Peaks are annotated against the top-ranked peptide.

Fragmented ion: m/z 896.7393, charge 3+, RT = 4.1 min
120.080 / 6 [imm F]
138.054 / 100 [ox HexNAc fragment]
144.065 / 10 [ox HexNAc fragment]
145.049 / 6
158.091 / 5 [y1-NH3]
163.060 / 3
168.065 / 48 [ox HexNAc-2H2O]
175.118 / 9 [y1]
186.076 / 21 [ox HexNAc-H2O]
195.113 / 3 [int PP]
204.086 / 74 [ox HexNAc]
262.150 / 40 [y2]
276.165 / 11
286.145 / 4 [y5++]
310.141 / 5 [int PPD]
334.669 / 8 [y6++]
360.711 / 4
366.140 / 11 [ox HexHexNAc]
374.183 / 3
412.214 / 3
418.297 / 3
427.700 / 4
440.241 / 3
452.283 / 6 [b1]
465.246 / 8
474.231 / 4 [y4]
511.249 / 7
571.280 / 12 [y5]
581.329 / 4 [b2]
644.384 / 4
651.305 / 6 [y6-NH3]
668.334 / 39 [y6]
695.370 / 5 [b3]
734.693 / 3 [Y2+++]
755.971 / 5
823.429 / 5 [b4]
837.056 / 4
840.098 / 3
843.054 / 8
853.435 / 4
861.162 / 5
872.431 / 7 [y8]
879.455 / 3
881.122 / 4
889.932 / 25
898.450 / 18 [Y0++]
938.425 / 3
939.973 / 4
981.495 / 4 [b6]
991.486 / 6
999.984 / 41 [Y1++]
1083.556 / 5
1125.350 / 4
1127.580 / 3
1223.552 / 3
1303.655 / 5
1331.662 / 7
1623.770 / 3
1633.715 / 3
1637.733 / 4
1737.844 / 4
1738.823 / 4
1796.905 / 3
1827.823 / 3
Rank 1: (+304.21)-FEN(+892.32)QTGFPPPDSR, probability 90%
Mods: a TMTpro tag on the N-terminus and an N-glycan of composition HexNAc2Hex3 on N3
Theoretical neutral mass: 2687.2034 Da
Intensity explained: 73%
Bonds covered: 11 of 12
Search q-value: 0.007
Protein: Versican core protein (VCAN, P13611)
Location: 328-340
Neutral mass: 2687.196 Da
Residues whose order the peaks leave open: P10-D11

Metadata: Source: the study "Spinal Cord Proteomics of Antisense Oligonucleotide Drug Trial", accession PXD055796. Sample organism: Homo sapiens. Sample details: run type: fraction series; material: spinal cord tissue; extract: high-pH reversed-phase peptide fraction; fraction: 56. Cleavage enzyme: trypsin. MS2 spectra: HCD, acquired on Orbitrap Astral.